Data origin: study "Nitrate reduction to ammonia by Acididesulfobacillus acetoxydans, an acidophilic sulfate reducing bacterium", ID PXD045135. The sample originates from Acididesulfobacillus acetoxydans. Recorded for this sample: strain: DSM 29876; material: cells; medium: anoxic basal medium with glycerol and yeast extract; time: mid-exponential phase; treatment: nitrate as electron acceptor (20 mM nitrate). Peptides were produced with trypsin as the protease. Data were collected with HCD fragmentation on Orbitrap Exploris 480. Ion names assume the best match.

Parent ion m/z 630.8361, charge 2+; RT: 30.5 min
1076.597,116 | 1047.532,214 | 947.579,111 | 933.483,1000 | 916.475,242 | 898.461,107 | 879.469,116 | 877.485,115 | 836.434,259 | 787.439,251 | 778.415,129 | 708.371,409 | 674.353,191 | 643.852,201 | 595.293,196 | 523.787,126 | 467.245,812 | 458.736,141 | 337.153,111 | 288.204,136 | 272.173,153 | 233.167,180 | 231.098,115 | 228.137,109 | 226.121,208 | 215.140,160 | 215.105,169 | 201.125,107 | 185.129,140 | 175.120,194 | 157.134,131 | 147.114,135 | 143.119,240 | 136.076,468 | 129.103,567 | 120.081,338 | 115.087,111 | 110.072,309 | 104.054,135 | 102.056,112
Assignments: 102.06 -> imm E | 120.08 -> imm F | 175.12 -> y1 | 215.11 -> b2 | 226.12 -> int PQ | 458.74 -> y8-NH3++ | 467.25 -> y8++ | 523.79 -> y9++ | 595.29 -> y5 | 708.37 -> y6 | 778.42 -> b7-NH3 | 836.43 -> y7 | 933.48 -> y8
Rank 1: VDLPQLESFGR (confidence 99%)
Modifications: none | Elemental formula: C56H89N15O18 | Calculated monoisotopic mass: 1259.6510 Da | Precursor mass error: +5.3 ppm | Share of listed intensity explained: 45% | Organism: Acididesulfobacillus acetoxydans | Measured neutral mass: 1259.658 Da | Residues the ladder does not order: V1-D2, E7-G10